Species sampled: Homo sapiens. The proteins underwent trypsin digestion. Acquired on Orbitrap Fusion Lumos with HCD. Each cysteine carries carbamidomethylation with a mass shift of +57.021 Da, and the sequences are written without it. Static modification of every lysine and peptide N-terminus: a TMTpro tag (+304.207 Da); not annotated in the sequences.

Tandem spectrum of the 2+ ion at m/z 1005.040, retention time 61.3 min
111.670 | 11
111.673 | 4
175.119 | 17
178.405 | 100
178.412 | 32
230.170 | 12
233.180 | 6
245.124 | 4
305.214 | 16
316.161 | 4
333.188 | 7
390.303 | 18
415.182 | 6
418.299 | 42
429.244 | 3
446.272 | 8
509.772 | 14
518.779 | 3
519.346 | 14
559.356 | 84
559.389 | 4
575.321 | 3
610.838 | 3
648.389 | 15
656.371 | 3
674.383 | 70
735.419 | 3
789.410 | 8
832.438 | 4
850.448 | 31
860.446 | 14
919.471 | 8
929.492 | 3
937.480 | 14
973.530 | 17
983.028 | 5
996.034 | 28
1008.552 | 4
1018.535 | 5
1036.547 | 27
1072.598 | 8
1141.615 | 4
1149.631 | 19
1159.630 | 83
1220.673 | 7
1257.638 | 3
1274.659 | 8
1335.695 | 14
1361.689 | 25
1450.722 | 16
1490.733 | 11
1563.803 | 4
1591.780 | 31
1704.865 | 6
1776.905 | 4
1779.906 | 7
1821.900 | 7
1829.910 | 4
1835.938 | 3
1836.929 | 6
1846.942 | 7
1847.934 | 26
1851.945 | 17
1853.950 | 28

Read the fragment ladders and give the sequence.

The neutral mass is 2008.065 Da for the 2+ precursor at m/z 1005.040.

y series, read from the C-terminus, starting from water plus a proton (19.018):
y1 175.119: +156.101 = R
y3 333.188: +158.069 = possibly A + S, or G + T (order not shown)
y4 446.272: +113.084 = L/I
y5 559.356: +113.084 = L/I
y6 674.383: +115.027 = D
y7 789.410: +115.027 = D
y8 860.446: +71.036 = A
y9 973.530: +113.084 = L/I
y10 1072.598: +99.068 = V
y11 1159.630: +87.032 = S
y12 1274.659: +115.029 = D
y13 1361.689: +87.030 = S
y14 1490.733: +129.044 = E
y15 1591.780: +101.047 = T
Remainder from the last y ion to MH+: 417.29 = L/I with the terminal +304.21

In the b series, reading runs from the N-terminus and begins at a proton (1.007):
b1 418.299: +417.292 = L/I with the terminal +304.21
b2 519.346: +101.047 = T
b3 648.389: +129.043 = E
b4 735.419: +87.030 = S
b5 850.448: +115.029 = D
b6 937.480: +87.032 = S
b7 1036.547: +99.067 = V
b8 1149.631: +113.084 = L/I
b9 1220.673: +71.042 = A
b10 1335.695: +115.022 = D
b11 1450.722: +115.027 = D
b12 1563.803: +113.081 = L/I

That gives LTESDSVLADDLL(158.069 Da)R; these steps do not settle the rest. L is written for L/I.

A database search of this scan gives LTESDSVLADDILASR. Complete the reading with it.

Gap 158.069 -> AS (158.069)
Total: 2008.065 Da calculated, 2008.065 Da from the precursor.

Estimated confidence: 99%
Labelled peaks:
y1: 175.12
y2-NH3: 245.12
cleaved tag: 305.21
y3-NH3: 316.16
y3: 333.19
a1: 390.30
int LADD: 415.18
b1: 418.30
y4-NH3: 429.24
y4: 446.27
b2: 519.35
y5: 559.36
b3: 648.39
y6-H2O: 656.37
y6: 674.38
b4: 735.42
y7: 789.41
b5-H2O: 832.44
b5: 850.45
y8: 860.45
b6-H2O: 919.47
b6: 937.48
y9: 973.53
prec-H2O(2+): 996.03
a7: 1008.55
b7-H2O: 1018.54
b7: 1036.55
y10: 1072.60
y11-H2O: 1141.62
b8: 1149.63
y11: 1159.63
b9: 1220.67
y12-NH3: 1257.64
y12: 1274.66
b10: 1335.70
y13: 1361.69
b11: 1450.72
y14: 1490.73
b12: 1563.80
y15: 1591.78